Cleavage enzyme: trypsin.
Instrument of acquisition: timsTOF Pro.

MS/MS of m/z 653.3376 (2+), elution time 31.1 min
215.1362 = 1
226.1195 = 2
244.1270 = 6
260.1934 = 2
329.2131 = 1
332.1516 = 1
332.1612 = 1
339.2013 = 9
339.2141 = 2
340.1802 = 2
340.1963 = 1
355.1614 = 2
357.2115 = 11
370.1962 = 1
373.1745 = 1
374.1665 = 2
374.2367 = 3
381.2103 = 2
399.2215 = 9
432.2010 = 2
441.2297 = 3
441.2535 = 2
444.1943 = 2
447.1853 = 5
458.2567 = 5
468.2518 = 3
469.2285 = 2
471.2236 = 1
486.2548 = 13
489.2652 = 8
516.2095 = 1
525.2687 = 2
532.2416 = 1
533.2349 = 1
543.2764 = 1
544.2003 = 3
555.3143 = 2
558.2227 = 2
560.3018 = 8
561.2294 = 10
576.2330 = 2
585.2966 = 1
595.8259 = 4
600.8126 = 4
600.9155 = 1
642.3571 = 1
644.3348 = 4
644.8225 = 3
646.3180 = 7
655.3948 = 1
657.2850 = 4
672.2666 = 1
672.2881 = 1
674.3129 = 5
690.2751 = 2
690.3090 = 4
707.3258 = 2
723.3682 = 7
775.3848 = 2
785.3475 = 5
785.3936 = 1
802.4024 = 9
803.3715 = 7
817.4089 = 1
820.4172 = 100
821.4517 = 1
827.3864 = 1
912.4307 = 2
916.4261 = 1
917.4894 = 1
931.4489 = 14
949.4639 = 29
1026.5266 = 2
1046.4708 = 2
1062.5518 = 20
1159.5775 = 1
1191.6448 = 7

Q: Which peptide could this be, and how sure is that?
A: DKLEPYADNLK, probability 99%

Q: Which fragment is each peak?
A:
y2: 260.1934
y3: 374.2367
y4: 489.2652
y5: 560.3018
y6: 723.3682
y7: 820.4172
y8: 949.4639
y9: 1062.5518
y10^2: 595.8259
b2: 244.1270
b3: 357.2115
b4: 486.2548
b7: 817.4089
b9: 1046.4708
b10: 1159.5775
y5-NH3: 543.2764
y7-H2O: 802.4024
y8-H2O: 931.4489
b2-H2O: 226.1195
b3-H2O: 339.2013
b3-NH3: 340.1802
b4-H2O: 468.2518
b4-NH3: 469.2285
a3: 329.2131
a4: 458.2567
precursor-H2O^2: 644.3348
precursor-NH3^2: 644.8225
internal-PYA: 332.1612
internal-PYAD: 447.1853
internal-PYADN: 561.2294
internal-PYADNL: 674.3129

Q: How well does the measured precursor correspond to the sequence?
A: Referenced to the computed m/z of 653.3379, the error is -0.4 ppm.

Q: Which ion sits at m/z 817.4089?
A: m/z: 817.4089 | Ion: b7 | Description: the first 7 residues (DKLEPYA), charge 1+

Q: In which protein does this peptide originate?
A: Apolipoprotein A-I-like (LOC113059710, A0A6P6LHG7, Carassius auratus), residues 116 to 126; number of other genes with the same peptide: 17.